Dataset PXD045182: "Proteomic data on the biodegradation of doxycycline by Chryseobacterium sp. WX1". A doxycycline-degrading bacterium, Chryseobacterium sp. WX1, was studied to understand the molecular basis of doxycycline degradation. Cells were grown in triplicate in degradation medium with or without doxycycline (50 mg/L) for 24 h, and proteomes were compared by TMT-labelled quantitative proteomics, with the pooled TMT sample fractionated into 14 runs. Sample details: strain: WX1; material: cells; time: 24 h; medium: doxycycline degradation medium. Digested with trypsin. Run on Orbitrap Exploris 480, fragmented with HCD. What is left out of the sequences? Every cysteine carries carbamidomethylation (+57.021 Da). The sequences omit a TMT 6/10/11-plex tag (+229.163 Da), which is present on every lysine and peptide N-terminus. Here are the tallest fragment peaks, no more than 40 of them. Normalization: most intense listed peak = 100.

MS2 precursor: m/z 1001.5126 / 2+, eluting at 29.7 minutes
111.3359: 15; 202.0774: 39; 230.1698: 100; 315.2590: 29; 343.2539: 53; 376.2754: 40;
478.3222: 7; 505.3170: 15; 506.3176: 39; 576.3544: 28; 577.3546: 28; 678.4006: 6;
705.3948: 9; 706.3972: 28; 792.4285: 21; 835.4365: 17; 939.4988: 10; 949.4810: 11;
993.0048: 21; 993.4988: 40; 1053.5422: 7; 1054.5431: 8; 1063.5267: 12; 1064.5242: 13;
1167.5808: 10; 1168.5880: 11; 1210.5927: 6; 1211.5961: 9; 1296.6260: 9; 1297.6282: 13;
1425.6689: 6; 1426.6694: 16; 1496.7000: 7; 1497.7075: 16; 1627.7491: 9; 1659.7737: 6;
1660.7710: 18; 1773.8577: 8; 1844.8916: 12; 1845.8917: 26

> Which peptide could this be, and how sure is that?
LYAEENNFSEAEK (prob. 99%)

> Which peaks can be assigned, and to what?
230.1698 -> tag ion; 315.2590 -> a1; 343.2539 -> b1; 376.2754 -> y1; 478.3222 -> a2; 505.3170 -> y2; 506.3176 -> b2; 576.3544 -> y3; 577.3546 -> b3; 678.4006 -> a4; 705.3948 -> y4; 706.3972 -> b4; 792.4285 -> y5; 835.4365 -> b5; 939.4988 -> y6; 949.4810 -> b6; 993.0048 -> precursor-NH3²⁺; 993.4988 -> precursor-NH3²⁺ isotope; 1053.5422 -> y7; 1054.5431 -> y7 isotope; 1063.5267 -> b7; 1064.5242 -> b7 isotope; 1167.5808 -> y8; 1168.5880 -> y8 isotope; 1210.5927 -> b8; 1296.6260 -> y9; 1297.6282 -> b9; 1425.6689 -> y10; 1426.6694 -> b10; 1496.7000 -> y11; 1497.7075 -> b11; 1659.7737 -> y12

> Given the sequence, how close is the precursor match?
By calculation the m/z is 1001.5121, which means an error of +0.5 ppm.

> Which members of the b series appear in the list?
b1, b2, b3, b4, b5, b6, b7, b8, b9, b10 and b11.